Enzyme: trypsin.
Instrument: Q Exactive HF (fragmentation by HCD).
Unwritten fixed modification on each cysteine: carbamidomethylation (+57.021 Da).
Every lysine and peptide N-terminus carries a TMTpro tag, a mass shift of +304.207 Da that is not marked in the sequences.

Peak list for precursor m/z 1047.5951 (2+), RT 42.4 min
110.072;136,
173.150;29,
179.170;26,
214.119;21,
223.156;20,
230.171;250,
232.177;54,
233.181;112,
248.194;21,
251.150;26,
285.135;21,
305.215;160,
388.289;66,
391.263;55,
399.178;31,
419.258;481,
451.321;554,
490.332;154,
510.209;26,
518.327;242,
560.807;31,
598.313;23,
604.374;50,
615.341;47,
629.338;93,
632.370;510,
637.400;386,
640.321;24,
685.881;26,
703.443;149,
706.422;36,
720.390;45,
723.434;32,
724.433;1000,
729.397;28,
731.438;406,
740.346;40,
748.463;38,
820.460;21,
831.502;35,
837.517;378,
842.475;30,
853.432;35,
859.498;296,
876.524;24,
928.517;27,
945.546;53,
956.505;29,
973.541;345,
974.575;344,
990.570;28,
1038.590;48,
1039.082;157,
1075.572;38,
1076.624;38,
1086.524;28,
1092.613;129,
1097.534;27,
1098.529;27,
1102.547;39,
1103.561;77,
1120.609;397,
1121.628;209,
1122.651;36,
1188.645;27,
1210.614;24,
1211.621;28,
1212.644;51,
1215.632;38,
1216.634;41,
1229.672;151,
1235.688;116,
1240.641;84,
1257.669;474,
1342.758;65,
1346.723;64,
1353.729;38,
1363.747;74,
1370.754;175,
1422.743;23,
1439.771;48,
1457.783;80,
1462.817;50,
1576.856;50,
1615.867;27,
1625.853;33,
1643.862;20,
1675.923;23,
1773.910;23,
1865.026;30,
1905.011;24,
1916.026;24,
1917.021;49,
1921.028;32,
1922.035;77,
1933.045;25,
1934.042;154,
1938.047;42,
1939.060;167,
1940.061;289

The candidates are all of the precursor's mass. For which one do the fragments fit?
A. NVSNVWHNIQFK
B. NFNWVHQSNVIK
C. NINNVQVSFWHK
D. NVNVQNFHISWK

Option D, NVNVQNFHISWK. Match counts for b and y ions: 6 for A, 4 for B, 6 for C and 24 for D.

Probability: 99%
Annotation: 110.072 imm H | 214.119 internal VN | 223.156 internal HI-CO | 251.150 internal HI | 285.135 internal FH | 305.215 whole tag | 391.263 a(1) | 399.178 internal NFH | 419.258 b(1) | 451.321 y(1) | 490.332 a(2) | 518.327 b(2) | 604.374 a(3) | 615.341 b(3)-NH3 | 629.338 b(8)(2+) | 632.370 b(3) | 637.400 y(2) | 685.881 b(9)(2+) | 703.443 a(4) | 706.422 y(3)-H2O | 720.390 b(10)-H2O(2+) | 724.433 y(3) | 729.397 b(10)(2+) | 731.438 b(4) | 831.502 a(5) | 837.517 y(4) | 842.475 b(5)-NH3 | 859.498 b(5) | 945.546 a(6) | 973.541 b(6) | 974.575 y(5) | 1038.590 precursor-H2O(2+) | 1039.082 precursor-NH3(2+) | 1092.613 a(7) | 1120.609 b(7) | 1229.672 a(8) | 1235.688 y(7) | 1240.641 b(8)-NH3 | 1257.669 b(8) | 1342.758 a(9) | 1346.723 y(8)-NH3 | 1353.729 b(9)-NH3 | 1363.747 y(8) | 1370.754 b(9) | 1439.771 b(10)-H2O | 1457.783 b(10) | 1462.817 y(9) | 1576.856 y(10) | 1615.867 a(11) | 1625.853 b(11)-H2O | 1643.862 b(11) | 1675.923 y(11)